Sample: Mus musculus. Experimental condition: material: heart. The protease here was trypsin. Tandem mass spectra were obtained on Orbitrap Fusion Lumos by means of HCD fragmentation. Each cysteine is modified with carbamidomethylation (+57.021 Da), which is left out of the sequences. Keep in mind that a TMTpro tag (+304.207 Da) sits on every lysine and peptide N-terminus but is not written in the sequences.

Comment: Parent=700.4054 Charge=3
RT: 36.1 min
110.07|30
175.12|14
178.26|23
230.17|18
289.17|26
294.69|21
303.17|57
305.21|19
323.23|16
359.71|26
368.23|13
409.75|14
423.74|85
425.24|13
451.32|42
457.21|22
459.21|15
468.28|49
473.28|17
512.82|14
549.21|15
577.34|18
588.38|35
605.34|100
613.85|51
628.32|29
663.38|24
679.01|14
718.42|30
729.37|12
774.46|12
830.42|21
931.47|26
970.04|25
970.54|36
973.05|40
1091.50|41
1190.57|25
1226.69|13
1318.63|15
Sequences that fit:
  KATDSDVWHK	99%
Modified residues: only the fixed ones
Molecular formula: C76[13C]21H154N18[15N]6O26
Monoisotopic mass: 2098.1993 Da
Precursor error: -2.3 ppm
Share of listed intensity explained: 36%
Backbone bonds with an ion: 5 of 9
Source protein: Titin (Ttn, A2ASS6)
Location: 15612-15621
Neutral mass: 2098.194 Da
Order taken from the database: K1-D4, S5-D6
Fragment ions:
imm H	110.07
y2²⁺	294.69
intact tag	305.21
y1	451.32
b4²⁺	512.82
y2	588.38
b6-NH3²⁺	605.34
b6²⁺	613.85
b7²⁺	663.38
y3	774.46
y5-H2O	970.54
b6	1226.69